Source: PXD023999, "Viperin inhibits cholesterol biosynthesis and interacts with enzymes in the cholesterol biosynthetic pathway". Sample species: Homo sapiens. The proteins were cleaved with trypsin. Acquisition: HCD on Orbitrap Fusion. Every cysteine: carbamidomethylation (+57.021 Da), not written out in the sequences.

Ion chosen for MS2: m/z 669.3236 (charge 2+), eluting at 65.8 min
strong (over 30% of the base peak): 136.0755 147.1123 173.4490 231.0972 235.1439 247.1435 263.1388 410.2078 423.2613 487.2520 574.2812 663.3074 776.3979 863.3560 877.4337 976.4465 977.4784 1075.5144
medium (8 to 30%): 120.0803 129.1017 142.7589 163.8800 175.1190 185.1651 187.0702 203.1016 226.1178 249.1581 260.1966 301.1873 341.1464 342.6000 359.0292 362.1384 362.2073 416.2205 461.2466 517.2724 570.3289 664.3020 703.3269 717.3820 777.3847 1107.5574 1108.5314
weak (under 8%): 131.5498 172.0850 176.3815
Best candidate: YVVLCESPQDK
Estimated probability: 0.99
Also possible: none found
PTMs: only the fixed ones | Error: -0.5 ppm | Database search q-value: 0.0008
Identified fragments:
y1-H2O	129.1017
immonium Y	136.0755
y1	147.1123
internal PQ	226.1178
a2	235.1439
b2	263.1388
internal PQD	341.1464
b3	362.2073
y4	487.2520
y5	574.2812
y6	703.3269
y7	863.3560
y8	976.4465
y9	1075.5144